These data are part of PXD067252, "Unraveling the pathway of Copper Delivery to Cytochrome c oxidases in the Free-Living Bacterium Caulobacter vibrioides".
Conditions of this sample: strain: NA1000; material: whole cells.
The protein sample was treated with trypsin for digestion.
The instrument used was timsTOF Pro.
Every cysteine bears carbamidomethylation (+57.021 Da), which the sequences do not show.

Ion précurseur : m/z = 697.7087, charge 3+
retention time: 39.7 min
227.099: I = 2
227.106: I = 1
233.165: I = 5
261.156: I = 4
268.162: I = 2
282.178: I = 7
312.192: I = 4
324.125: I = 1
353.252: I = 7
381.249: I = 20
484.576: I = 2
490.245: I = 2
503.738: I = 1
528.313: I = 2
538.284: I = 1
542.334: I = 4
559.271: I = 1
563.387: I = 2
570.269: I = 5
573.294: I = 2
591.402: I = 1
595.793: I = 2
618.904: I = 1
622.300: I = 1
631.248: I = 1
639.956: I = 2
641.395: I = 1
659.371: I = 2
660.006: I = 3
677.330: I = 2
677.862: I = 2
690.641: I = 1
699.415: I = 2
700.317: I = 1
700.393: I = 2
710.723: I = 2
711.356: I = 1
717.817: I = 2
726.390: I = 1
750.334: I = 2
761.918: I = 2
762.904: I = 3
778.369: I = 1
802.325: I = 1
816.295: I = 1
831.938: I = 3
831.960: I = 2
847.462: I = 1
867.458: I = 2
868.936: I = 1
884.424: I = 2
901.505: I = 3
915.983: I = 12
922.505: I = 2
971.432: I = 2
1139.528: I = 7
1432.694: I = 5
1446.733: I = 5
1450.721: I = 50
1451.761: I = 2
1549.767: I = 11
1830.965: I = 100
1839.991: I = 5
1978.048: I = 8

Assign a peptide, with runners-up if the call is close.
IFPALVPITPEHASVEENK
Probability: 99%

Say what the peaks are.
1139.528 y10 | 570.269 y10^2 | 677.330 y12^2 +IT | 1450.721 y13 +P | 1549.767 y14 +V | 831.938 y15^2 +L | 867.458 y16^2 +A | 1978.048 y18 +FP | 261.156 b2 +IF | 542.334 b5 +PAL | 641.395 b6 +V | 1830.965 b17 | 915.983 b17^2 | 1432.694 y13-18 | 233.165 a2 | 282.178 int PAL | 312.192 int PIT | 381.249 int PALV | 538.284 int PITPE

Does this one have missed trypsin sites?
Missed sites: 0.

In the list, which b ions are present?
b2, b5, b6 and b17.

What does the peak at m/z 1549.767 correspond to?
The ion y14 gives the peak at m/z 1549.767; it corresponds to the last 14 residues (VPITPEHASVEENK), charge 1+.

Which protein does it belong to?
Haloalkane dehalogenase (dhmA, B8H3S9), residues 210 to 228.